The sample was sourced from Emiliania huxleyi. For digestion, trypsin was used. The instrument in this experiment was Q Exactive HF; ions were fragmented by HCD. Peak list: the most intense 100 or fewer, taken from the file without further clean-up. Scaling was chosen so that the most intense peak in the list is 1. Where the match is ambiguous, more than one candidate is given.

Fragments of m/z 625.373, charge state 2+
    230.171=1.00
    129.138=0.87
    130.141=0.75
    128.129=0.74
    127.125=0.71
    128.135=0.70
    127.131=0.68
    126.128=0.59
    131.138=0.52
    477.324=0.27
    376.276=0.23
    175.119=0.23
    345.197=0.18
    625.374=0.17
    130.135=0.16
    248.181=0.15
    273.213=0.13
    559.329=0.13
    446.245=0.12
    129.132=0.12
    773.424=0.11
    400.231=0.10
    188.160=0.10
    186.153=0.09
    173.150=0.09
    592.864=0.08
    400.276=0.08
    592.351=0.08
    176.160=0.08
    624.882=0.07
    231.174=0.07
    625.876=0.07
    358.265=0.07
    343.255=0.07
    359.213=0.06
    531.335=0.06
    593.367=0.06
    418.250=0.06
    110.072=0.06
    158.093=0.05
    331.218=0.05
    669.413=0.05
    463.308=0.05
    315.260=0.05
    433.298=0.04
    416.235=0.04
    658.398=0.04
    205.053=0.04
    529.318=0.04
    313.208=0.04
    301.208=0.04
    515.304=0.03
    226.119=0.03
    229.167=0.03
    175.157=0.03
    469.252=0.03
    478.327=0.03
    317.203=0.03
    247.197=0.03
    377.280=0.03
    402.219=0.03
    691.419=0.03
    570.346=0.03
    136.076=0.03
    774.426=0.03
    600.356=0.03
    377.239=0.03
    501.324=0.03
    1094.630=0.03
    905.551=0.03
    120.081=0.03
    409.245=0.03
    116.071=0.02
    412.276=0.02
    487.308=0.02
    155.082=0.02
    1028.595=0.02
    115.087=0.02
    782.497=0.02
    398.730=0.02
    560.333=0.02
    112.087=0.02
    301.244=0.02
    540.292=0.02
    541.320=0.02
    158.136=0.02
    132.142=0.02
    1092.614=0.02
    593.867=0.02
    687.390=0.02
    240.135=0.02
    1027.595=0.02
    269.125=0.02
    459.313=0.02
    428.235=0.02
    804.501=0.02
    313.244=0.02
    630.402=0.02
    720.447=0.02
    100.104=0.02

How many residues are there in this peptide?
7 amino acid residues.

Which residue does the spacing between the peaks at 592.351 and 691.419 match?
A residue mass of 99.068, that of valine (V), matches the observed gap of 99.068.

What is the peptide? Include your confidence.
1. [+229.1629]-DTLVDTK[+229.1629] (confidence 99%)

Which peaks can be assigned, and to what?
126.128	reporter ion
127.125	reporter ion
127.131	reporter ion
128.129	reporter ion
128.135	reporter ion
129.132	reporter ion
129.138	reporter ion
130.135	reporter ion
130.141	reporter ion
131.138	reporter ion
132.142	reporter ion isotope
230.171	whole tag
231.174	whole tag isotope
317.203	a1
345.197	b1
358.265	y1-18
376.276	y1
377.280	y1 isotope
418.250	a2
428.235	b2-18
446.245	b2
459.313	y2-18
477.324	y2
478.327	y2 isotope
531.335	a3
541.320	b3-18
559.329	b3
560.333	b3 isotope
592.351	y3
625.374	p^2+
625.876	p^2+ isotope
630.402	a4
658.398	b4
691.419	y4
773.424	b5
774.426	b5 isotope
804.501	y5
905.551	y6

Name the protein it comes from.
Charged multivesicular body protein 5 (EHUX00137_LOCUS5717, A0A7S3RPM1), residues 144 to 150 (not unique: other genes encoding it, 4).

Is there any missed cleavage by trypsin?
None present.

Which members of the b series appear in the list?
b1, b2, b3, b4 and b5.

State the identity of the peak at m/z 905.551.
m/z 905.551: y6, the last 6 residues (TLVDTK), charge 1+.